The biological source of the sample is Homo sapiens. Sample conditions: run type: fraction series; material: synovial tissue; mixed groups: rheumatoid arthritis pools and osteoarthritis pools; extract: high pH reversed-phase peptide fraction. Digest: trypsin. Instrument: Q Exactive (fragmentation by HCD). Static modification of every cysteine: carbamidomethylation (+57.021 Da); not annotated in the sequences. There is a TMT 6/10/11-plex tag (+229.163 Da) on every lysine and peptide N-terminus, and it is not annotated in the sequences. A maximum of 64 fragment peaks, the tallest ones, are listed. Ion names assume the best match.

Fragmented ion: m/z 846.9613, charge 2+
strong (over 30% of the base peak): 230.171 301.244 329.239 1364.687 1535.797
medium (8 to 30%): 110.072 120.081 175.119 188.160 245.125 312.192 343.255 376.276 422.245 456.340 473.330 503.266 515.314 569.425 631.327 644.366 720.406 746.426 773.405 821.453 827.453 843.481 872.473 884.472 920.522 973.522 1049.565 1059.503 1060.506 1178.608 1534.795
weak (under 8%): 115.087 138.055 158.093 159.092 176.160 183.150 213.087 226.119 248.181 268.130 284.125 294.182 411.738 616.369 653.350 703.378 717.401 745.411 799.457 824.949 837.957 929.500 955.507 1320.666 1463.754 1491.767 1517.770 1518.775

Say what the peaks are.
175.119 -> y1; 720.406 -> y6; 821.453 -> y7; 920.522 -> y8; 1049.565 -> y9; 1178.608 -> y10; 1364.687 -> y11; 329.239 -> b1; 515.314 -> b2; 644.366 -> b3; 773.405 -> b4; 872.473 -> b5; 973.522 -> b6; 158.093 -> y1-NH3; 245.125 -> y2-NH3; 703.378 -> y6-NH3; 955.507 -> b6-H2O; 301.244 -> a1; 616.369 -> a3; 745.411 -> a4; 837.957 -> precursor-H2O++; 294.182 -> internal TPL-H2O; 312.192 -> internal TPL; 120.081 -> imm(F); 159.092 -> imm(W); 230.171 -> cleaved tag

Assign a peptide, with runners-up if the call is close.
VWEEVTPLTFSR - almost certain

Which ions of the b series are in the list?
b1, b2, b3, b4, b5 and b6.

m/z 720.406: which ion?
Ion y6 is the peak at m/z 720.406: the last 6 residues (PLTFSR), charge 1+.